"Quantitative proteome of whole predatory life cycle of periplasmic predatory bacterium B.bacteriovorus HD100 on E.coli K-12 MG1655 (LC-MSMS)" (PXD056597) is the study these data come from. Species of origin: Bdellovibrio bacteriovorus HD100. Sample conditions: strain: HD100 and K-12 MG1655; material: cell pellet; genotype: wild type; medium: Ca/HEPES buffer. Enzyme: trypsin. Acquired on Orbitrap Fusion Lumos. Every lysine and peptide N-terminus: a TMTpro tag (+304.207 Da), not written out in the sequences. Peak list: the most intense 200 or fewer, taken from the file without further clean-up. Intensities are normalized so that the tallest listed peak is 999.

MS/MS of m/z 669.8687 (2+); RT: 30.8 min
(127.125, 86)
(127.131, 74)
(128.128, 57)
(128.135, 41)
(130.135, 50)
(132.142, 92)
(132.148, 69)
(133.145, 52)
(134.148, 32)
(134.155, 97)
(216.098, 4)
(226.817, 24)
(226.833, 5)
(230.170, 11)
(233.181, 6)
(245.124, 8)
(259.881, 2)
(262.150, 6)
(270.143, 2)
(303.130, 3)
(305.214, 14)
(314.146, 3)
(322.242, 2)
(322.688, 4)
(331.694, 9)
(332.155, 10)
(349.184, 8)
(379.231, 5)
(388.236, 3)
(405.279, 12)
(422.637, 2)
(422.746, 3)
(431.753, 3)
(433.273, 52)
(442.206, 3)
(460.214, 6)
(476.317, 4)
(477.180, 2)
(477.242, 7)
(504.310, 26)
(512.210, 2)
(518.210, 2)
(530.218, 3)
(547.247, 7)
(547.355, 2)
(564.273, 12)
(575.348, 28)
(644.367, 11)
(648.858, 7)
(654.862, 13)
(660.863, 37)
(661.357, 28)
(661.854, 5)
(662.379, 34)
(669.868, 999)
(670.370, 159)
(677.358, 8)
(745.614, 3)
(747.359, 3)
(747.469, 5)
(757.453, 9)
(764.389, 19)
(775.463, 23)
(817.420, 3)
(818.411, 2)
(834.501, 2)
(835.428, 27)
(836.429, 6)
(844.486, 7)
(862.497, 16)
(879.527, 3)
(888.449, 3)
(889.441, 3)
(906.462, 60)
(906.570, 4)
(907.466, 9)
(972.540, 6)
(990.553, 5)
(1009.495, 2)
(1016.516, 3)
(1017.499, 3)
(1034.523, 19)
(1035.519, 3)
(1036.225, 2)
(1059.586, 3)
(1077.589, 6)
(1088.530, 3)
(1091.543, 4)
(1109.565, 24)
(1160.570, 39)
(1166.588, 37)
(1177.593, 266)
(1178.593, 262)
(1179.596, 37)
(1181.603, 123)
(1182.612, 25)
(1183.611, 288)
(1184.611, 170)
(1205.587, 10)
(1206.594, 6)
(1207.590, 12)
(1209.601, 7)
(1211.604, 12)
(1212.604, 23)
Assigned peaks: 262.150 = y2, 349.184 = y3, 477.242 = y4, 564.273 = y5, 677.358 = y6, 764.389 = y7, 835.428 = y8, 906.462 = y9, 433.273 = b1, 504.310 = b2, 575.348 = b3, 662.379 = b4, 775.463 = b5, 862.497 = b6, 990.553 = b7, 1077.589 = b8, 245.124 = y2-NH3, 332.155 = y3-NH3, 460.214 = y4-NH3, 547.247 = y5-NH3, 747.359 = y7-NH3, 817.420 = y8-H2O, 888.449 = y9-H2O, 889.441 = y9-NH3, 644.367 = b4-H2O, 757.453 = b5-H2O, 844.486 = b6-H2O, 972.540 = b7-H2O, 405.279 = a1, 476.317 = a2, 547.355 = a3, 747.469 = a5, 834.501 = a6, 660.863 = parent-H2O²⁺, 669.868 = parent²⁺, 303.130 = int SQS, 305.214 = tag ion, 127.125 = reporter, 127.131 = reporter, 128.128 = reporter, 128.135 = reporter, 130.135 = reporter, 132.142 = reporter, 132.148 = reporter, 133.145 = reporter, 134.148 = reporter, 134.155 = reporter, 670.370 = parent²⁺ isotope, 836.429 = y8 isotope, 907.466 = y9 isotope
ID: QAASLSQSSR
How sure: high
Elemental formula: C48[13C]7H96N16[15N]2O20
Monoisotopic mass: 1337.7224 Da
Mass error: +0.3 ppm
Share of listed intensity explained: 60%
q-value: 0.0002
Precursor neutral mass: 1337.723 Da
Residues whose order the peaks leave open: S9-R10